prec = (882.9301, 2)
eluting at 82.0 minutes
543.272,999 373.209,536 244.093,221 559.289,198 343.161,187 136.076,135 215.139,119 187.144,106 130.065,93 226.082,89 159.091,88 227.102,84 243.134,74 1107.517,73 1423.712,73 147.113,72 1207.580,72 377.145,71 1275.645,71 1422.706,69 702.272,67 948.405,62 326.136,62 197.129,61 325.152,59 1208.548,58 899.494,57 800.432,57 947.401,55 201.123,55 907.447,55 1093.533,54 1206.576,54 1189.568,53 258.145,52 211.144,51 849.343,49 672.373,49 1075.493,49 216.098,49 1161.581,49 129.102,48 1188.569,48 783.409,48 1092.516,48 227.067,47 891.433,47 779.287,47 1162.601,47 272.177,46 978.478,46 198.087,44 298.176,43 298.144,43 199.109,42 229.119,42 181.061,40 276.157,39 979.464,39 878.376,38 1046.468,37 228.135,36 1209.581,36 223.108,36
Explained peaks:
- y1-H2O, 129.102
- y1, 147.113
- immonium W, 159.091
- int(PE-CO), 199.109
- a2, 216.098
- b2-H2O, 226.082
- b2-NH3, 227.067
- int(PE), 227.102
- int(VQ), 228.135
- b2, 244.093
- y2-H2O, 258.145
- y2, 276.157
- b3-H2O, 325.152
- b3-NH3, 326.136
- b3, 343.161
- y3, 373.209
- int(FND), 377.145
- y4, 559.289
- y5, 672.373
- b6-NH3, 702.272
- y6-NH3, 783.409
- y6, 800.432
- b7-NH3, 849.343
- y7, 899.494
- b8-NH3, 948.405
- b9-H2O, 1075.493
- b10-H2O, 1188.569
- b10-H2O M+1, 1189.568
- b10, 1206.576
- b10 M+1, 1207.580
- y10, 1275.645
- y11, 1422.706
- y11 M+1, 1423.712
Call: QDVFNDFVQLWPEK - 0.99
Molecular formula: C83H117N19O24
Theoretical neutral mass: 1763.8519 Da
Bond coverage: 10 of 13
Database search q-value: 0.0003
Measured neutral mass: 1763.846 Da

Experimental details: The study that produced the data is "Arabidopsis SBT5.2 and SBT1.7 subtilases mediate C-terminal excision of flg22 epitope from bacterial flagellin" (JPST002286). Recorded for this sample: organism: Arabidopsis thaliana; strain: Columbia; material: leaf apoplastic fluid; genotype: wild type; extract: Lys-C/trypsin digest. The peptides result from digestion with trypsin. The mass spectrometer used was Q Exactive, with HCD as the fragmentation method.